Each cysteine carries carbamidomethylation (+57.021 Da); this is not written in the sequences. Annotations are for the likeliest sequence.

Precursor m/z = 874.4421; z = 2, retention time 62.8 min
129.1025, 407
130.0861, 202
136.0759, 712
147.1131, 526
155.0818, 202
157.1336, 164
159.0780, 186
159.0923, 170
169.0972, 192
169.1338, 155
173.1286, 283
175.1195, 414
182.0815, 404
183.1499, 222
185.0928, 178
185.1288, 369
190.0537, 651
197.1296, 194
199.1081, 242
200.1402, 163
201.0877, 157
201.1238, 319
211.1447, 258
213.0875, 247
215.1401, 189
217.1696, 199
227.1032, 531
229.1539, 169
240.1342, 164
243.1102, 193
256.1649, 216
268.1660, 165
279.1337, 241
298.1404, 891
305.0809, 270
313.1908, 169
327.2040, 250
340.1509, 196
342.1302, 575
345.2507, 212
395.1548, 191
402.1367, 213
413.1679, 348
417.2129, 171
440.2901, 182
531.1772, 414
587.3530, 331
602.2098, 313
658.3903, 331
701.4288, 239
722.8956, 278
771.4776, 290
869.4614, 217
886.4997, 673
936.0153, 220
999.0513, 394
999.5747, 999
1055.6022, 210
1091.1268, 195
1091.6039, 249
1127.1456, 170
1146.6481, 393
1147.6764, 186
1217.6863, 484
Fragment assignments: 147.1131 y1+ +K | 345.2507 y3+ +VV | 587.3530 y5+ +NQ | 658.3903 y6+ +A | 771.4776 y7+ +I | 886.4997 y8+ +D | 1146.6481 y10+ +FL | 1217.6863 y11+ +A | 190.0537 b1+ +[+42.0106]-M[+15.9949] | 305.0809 b2+ +D | 402.1367 b3+ +P | 531.1772 b4+ +E | 602.2098 b5+ +A | 129.1025 y1-H2O+ | 130.0861 y1-NH3+ | 229.1539 y2-NH3+ | 298.1404 PEA internal | 327.2040 QVV internal | 342.1302 DPE internal | 413.1679 DPEA internal
Proposed sequence: [+42.0106]-M[+15.9949]DPEAFLDIANQVVK
Est. probability: 0.99
Modified residues: acetylation on the N-terminus and oxidation on M1; Share of listed intensity explained: 41%; Bond coverage: 11 of 14; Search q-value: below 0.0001; From protein: Trimeric intracellular cation channel type B (GEV33_010569, A0A8J6HEH1); Observed mass: 1746.870 Da

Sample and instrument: Sample conditions: material: dried whole insect powder. Proteins were proteolysed with trypsin. Measured on Q Exactive HF.